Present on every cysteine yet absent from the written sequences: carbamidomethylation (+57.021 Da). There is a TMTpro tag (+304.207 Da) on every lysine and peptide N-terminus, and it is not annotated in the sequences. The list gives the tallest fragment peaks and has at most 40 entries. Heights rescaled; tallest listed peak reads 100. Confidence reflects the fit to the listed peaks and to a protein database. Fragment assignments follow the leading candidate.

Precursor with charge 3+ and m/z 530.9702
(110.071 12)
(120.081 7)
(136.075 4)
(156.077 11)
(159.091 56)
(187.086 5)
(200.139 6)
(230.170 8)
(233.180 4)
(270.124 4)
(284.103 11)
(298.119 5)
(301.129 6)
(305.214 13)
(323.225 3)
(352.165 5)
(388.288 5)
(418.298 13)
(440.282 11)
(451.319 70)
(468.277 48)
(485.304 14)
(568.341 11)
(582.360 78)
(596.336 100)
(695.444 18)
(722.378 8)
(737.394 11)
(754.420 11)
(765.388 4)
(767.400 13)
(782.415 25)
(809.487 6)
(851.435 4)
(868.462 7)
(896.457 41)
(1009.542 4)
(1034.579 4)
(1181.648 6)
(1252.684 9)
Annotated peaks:
136.075	imm Y
159.091	imm W
301.129	int. WN
305.214	whole tag
440.282	a1
451.319	y1
468.277	b1
568.341	a2
582.360	y2
596.336	b2
695.444	y3
754.420	a3
765.388	b3-17
782.415	b3
809.487	y4
868.462	a4
896.457	b4
1009.542	b5
Match: YQWNIMK - very strong
Elemental formula: C62[13C]14H117N13[15N]4O17S
Bonds covered: 6 of 6
Precursor neutral mass: 1589.889 Da

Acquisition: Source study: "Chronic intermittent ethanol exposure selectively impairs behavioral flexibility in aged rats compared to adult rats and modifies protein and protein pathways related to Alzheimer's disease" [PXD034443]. In terms of species, the sample is from Rattus norvegicus. The digest was prepared with trypsin. Acquisition instrument: Q Exactive HF.